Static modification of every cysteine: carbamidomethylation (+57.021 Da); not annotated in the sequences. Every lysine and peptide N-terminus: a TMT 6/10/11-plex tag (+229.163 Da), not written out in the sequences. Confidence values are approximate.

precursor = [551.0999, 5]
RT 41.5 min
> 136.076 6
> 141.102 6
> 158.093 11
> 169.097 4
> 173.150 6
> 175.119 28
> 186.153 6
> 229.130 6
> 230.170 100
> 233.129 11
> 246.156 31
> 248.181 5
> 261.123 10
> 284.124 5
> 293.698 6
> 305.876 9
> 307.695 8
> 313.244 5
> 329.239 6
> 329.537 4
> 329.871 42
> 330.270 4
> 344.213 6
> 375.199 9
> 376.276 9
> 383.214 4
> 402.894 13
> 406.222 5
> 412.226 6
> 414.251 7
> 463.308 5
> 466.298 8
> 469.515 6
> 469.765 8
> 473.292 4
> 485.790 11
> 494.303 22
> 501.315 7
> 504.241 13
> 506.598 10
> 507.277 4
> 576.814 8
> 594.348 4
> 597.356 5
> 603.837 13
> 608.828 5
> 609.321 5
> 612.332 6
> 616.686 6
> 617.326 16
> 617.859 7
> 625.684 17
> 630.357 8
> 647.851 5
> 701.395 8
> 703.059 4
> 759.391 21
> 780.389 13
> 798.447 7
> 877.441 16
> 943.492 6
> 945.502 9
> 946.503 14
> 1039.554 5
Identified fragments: 230.170 whole tag, 329.871 b4+++, 246.156 y2+, 175.119 y1+, 494.303 b4++, 759.391 b9++, 625.684 b10+++, 617.326 y5+, 877.441 y7+, 504.241 y4+, 780.389 y6+, 485.790 b4-NH3++, 233.129 internal PY-CO, 158.093 y1-NH3+, 506.598 b9+++, 261.123 internal PY, 375.199 y3+, 617.859 y8++, 412.226 b6+++, 229.130 y2-NH3+, 136.076 imm. Y, 141.102 internal PA-CO, 609.321 b6-NH3++, 608.828 b6-H2O++, 284.124 internal PAD, 473.292 internal DK, 383.214 b5+++, 169.097 internal PA
Ranked matches:
1) KREDCSPADKPYIEEAR (confident)
Mods: only the fixed ones
Calculated mass: 2750.4630 Da
Error: +0.0 ppm
Matched intensity: 64%
Bonds covered: 11 of 16
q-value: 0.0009
Protein: Carboxymethylenebutenolidase homolog (Cmbl, Q8R1G2)
Protein positions: 218-234
Measured neutral mass: 2750.463 Da
Stretches of unproven order: K1-D4, P7-D9

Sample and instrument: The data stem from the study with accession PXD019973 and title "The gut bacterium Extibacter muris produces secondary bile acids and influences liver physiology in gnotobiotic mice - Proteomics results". Sample origin: Mus musculus. Experimental condition: material: liver. Protease used: trypsin. The instrument used was Q Exactive HF.